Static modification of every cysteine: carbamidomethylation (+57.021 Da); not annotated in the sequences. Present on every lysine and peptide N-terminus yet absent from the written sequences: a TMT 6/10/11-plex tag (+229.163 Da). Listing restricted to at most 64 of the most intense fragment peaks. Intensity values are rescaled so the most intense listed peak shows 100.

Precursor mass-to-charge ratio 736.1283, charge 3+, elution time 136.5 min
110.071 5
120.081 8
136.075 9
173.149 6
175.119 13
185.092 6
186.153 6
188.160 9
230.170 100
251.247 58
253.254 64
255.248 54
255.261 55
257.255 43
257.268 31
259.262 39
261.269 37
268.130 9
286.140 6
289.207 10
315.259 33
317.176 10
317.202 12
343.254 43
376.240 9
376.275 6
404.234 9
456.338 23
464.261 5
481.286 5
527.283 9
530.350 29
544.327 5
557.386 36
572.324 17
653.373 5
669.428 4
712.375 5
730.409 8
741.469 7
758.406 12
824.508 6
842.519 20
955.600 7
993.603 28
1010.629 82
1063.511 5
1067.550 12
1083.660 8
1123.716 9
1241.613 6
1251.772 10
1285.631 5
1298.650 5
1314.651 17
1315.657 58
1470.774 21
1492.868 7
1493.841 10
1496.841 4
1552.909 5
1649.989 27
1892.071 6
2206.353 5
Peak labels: [(376.275, "y1"), (530.350, "y3"), (1010.629, "y8"), (1123.716, "y9"), (1251.772, "y10"), (1649.989, "y14"), (343.254, "b1"), (456.338, "b2"), (557.386, "b3"), (741.469, "b5"), (842.519, "b6"), (955.600, "b7"), (1083.660, "b8"), (669.428, "y4-NH3"), (993.603, "y8-NH3"), (824.508, "b6-H2O"), (315.259, "a1"), (2206.353, "precursor"), (268.130, "internal TPS-H2O"), (286.140, "internal TPS"), (481.286, "internal PGGLR"), (527.283, "internal PSTLQ"), (230.170, "cleaved tag")]
Leading candidate: IITPSTLQIPGGLRPGK [near certain]
Modifications: only the fixed ones | Molecular formula: C95[13C]8H178N24[15N]2O26 | Precursor error: +0.7 ppm | Explained intensity: 42% | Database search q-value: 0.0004 | Measured neutral mass: 2205.363 Da

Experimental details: The sample was prepared from Mytilus galloprovincialis. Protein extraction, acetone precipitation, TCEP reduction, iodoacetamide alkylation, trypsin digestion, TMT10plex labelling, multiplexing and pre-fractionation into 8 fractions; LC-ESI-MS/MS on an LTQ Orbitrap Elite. Recorded for this sample: material: oocytes; multiplexed conditions: seawater control, DMSO 1.5 M, ethylene glycol 1.5 M, each cryoprotectant with flash freezing or monitored slow freezing; fraction: 8. The peptides result from digestion with trypsin. Instrument for these spectra: LTQ Orbitrap Elite.